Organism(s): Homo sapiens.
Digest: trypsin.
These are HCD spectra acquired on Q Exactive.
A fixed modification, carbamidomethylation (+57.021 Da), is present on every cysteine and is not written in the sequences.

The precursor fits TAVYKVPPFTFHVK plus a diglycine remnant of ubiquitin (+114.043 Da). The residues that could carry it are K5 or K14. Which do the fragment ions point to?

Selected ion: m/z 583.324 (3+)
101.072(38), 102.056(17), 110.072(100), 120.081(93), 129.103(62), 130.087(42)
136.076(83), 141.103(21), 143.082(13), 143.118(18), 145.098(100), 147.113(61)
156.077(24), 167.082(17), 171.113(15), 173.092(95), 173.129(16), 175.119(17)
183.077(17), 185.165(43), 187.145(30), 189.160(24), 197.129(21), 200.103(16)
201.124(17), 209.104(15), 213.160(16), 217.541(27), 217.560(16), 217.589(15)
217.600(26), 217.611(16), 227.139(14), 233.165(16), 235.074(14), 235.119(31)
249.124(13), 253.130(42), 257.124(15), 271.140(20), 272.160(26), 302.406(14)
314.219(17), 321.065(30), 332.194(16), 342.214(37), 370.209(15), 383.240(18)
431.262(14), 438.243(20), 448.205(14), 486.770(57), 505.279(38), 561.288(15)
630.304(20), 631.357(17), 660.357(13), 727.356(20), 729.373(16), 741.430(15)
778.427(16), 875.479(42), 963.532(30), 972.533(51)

Agreement with y1 at 147.113, y8^2 at 486.770 and y8 at 972.533 is found for K5 but not for K14. The site is K5, that is, TAVYK(+114.04)VPPFTFHVK.

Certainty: 0.99
Annotation: 147.113 = y1, 383.240 = y3, 631.357 = y5, 778.427 = y6, 875.479 = y7, 438.243 = y7^2, 972.533 = y8, 486.770 = y8^2, 173.092 = b2, 272.160 = b3, 129.103 = y1-18, 130.087 = y1-17, 145.098 = a2, 143.118 = int(AV-28), 171.113 = int(AV), 197.129 = int(VP), 249.124 = int(FT), 314.219 = int(K(+114.04)V-28), 342.214 = int(K(+114.04)V), 505.279 = int(VYK(+114.04)), 630.304 = int(PFTFH), 727.356 = int(PPFTFH), 729.373 = int(PFTFHV), 110.072 = imm H, 120.081 = imm F, 136.076 = imm Y